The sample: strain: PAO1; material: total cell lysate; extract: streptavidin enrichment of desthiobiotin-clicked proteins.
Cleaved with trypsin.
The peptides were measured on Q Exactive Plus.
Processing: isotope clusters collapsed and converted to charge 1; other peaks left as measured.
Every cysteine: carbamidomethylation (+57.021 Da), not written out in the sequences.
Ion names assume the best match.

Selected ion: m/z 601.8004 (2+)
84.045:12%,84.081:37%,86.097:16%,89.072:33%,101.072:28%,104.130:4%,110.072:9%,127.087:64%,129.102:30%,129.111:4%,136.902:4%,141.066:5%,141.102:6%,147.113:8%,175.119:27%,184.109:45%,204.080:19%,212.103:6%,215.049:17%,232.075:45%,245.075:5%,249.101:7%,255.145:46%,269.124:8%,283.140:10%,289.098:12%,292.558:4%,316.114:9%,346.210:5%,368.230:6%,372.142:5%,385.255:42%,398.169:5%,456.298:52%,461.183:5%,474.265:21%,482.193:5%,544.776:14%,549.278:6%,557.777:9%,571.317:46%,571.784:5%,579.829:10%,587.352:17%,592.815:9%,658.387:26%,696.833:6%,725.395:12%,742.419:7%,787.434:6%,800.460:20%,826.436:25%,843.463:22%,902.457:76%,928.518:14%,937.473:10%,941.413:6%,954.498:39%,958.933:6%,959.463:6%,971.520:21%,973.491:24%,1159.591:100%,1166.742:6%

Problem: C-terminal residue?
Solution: Arginine, R.

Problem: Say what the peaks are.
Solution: 175.119 [y1+], 385.255 [y3+], 456.298 [y4+], 571.317 [y5+], 742.419 [y6+], 843.463 [y7+], 971.520 [y8+], 232.075 [b2+], 461.183 [b4+], 368.230 [y3-NH3+], 725.395 [y6-NH3+], 826.436 [y7-NH3+], 954.498 [y8-NH3+], 557.777 [y9-NH3++], 204.080 [a2+], 84.045 [Imm-Q-NH3], 86.097 [Imm-L/I], 101.072 [Imm-Q]

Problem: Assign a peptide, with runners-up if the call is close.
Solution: {"ACQTK(carb)DAPIR": "probable"}

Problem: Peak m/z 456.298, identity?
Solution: The ion y4+ accounts for m/z 456.298: the last 4 residues (APIR), charge 1+.

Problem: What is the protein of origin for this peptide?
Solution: Isocitrate dehydrogenase [NADP] (icd_2, A0A0F7QRI5), residues 458 to 467 (shared; other genes: 8).

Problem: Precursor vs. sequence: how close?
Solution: Theory gives m/z 601.8010; the error is then -0.9 ppm.

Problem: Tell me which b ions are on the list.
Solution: b2 and b4.